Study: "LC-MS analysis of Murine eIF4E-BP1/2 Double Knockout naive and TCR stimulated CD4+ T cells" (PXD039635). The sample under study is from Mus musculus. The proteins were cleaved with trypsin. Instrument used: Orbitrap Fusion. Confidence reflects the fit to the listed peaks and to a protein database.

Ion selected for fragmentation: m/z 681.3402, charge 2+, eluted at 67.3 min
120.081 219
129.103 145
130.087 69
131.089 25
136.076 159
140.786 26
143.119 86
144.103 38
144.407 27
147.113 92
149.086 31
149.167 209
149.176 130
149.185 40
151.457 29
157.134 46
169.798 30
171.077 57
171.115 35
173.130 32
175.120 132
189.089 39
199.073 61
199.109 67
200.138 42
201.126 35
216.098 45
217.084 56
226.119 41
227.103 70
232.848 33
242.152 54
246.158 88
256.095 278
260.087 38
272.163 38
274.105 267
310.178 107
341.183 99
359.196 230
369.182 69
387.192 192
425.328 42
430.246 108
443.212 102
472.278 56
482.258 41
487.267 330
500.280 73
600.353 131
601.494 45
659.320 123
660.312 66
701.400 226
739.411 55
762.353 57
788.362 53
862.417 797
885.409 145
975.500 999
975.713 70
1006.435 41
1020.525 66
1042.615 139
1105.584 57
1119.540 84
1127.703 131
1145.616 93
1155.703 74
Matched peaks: 175.120 (y1), 430.246 (y4), 487.267 (y5), 600.353 (y6), 701.400 (y7), 862.417 (y8), 975.500 (y9), 1145.616 (y11), 217.084 (b2), 274.105 (b3), 387.192 (b4), 500.280 (b5), 199.073 (b2-H2O), 256.095 (b3-H2O), 369.182 (b4-H2O), 189.089 (a2), 359.196 (a4), 472.278 (a5), 143.119 (internal GI-CO), 171.115 (internal GI), 226.119 (internal GPA), 272.163 (internal TGI)
Peptide candidates:
#1 N[+0.9840]TGIIC[+58.0055]TIGPASR (secure, 98%)
Mods: deamidation on N1 and carboxymethylation on C6; Molecular formula: C56H96N16O21S; Precursor error: +0.1 ppm; Matched intensity: 56%; Bonds covered: 9 of 12; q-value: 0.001; Protein: Pyruvate kinase PKM (Pkm, P52480); Precursor neutral mass: 1360.666 Da; Order not shown by the fragments: N1-T2, P10-S12